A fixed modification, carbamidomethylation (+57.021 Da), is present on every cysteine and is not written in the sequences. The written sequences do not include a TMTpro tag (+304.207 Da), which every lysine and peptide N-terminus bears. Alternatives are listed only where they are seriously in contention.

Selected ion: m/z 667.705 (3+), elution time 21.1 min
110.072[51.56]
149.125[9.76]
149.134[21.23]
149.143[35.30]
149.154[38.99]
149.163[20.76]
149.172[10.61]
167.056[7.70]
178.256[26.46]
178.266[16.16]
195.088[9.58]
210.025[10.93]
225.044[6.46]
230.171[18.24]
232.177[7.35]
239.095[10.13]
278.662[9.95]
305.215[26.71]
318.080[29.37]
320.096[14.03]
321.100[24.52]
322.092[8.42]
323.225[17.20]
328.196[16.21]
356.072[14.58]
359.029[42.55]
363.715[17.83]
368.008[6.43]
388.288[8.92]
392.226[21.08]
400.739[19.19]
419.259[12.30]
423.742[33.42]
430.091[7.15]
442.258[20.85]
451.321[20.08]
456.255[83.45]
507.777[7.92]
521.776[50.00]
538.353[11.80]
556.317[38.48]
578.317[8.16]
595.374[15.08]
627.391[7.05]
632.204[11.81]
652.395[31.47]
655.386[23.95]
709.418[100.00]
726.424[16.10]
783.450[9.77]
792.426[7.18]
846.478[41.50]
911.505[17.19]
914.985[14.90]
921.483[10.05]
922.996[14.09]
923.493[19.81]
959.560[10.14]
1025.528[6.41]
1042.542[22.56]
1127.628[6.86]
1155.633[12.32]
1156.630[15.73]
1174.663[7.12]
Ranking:
* NHVAGQMLHGGGSK (0.99)
PTMs: only the fixed ones
Chemical formula: C73[13C]14H143N23[15N]4O24S
Matched intensity: 57%
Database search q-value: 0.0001
Order not fixed by the main ion series: none
Matched peaks: y1 = 451.321; y2 = 538.353; y3 = 595.374; y4 = 652.395; y5 = 709.418; y6 = 846.478; y6++ = 423.742; y7 = 959.560; b1 = 419.259; b2 = 556.317; b2++ = 278.662; b3 = 655.386; b3++ = 328.196; b4 = 726.424; b4++ = 363.715; b5 = 783.450; b5++ = 392.226; b6 = 911.505; b6++ = 456.255; b7 = 1042.542; b7++ = 521.776; b8 = 1155.633; b8++ = 578.317; a3 = 627.391; a8 = 1127.628; internal-HG = 195.088; imm H = 110.072; cleaved tag = 305.215; b8 isotope = 1156.630

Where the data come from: Organism of origin: Mus musculus. Conditions of this sample: material: heart. Protein cleavage by trypsin. The fragmentation method was HCD, and the measurements were made on Orbitrap Fusion Lumos.